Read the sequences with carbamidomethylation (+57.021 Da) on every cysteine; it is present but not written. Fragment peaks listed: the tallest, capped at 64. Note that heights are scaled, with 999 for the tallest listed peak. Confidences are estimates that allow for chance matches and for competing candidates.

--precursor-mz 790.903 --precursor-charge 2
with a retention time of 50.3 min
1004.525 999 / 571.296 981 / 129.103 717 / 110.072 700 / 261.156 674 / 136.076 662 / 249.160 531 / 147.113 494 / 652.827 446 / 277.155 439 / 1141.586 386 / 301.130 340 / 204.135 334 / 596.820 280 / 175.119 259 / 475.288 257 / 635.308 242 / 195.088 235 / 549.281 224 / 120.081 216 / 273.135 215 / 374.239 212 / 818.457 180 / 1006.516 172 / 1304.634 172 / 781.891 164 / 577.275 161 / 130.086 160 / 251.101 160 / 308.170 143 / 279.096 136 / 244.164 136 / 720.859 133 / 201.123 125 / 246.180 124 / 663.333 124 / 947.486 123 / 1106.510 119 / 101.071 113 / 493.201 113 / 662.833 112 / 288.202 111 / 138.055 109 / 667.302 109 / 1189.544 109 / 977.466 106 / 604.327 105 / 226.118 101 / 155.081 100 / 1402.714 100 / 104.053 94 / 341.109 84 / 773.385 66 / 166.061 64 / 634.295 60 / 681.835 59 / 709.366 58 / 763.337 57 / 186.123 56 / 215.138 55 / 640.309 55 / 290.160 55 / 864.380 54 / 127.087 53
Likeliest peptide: YLYHGQ[Deamidated]TLETLGGK, probability 99%
Modifications: deamidation on Q6
Molecular formula: C72H109N17O23
Calculated monoisotopic mass: 1579.7882 Da
Intensity explained: 74%
Taxon: Homo sapiens
Neutral mass: 1579.791 Da
Assigned peaks:
Imm-H	110.07
y1-18	129.10
y1-17	130.09
Imm-Y	136.08
y1	147.11
y2-18	186.12
int(HG)	195.09
y2	204.14
int(TL)	215.14
a2	249.16
y3	261.16
int(YH-28)	273.14
b2	277.16
int(YH)	301.13
y4	374.24
y5	475.29
a4	549.28
y11(2+)	571.30
b4	577.28
y6	604.33
b5	634.30
y12(2+)	652.83
y13(2+)	709.37
b6	763.34
parent-18(2+)	781.89
y8	818.46
b7	864.38
y9	947.49
b8	977.47
y10	1004.53
b9	1106.51
y11	1141.59
b10-18	1189.54
y12	1304.63

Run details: The sample is from Homo sapiens. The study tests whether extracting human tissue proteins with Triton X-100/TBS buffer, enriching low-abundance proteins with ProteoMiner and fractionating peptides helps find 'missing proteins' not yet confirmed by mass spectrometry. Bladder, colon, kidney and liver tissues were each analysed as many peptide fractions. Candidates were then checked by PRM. Sample conditions: material: kidney tissue; method: LC-MS/MS, Q Exactive HF. Cleavage enzyme: trypsin. Fragmentation by HCD.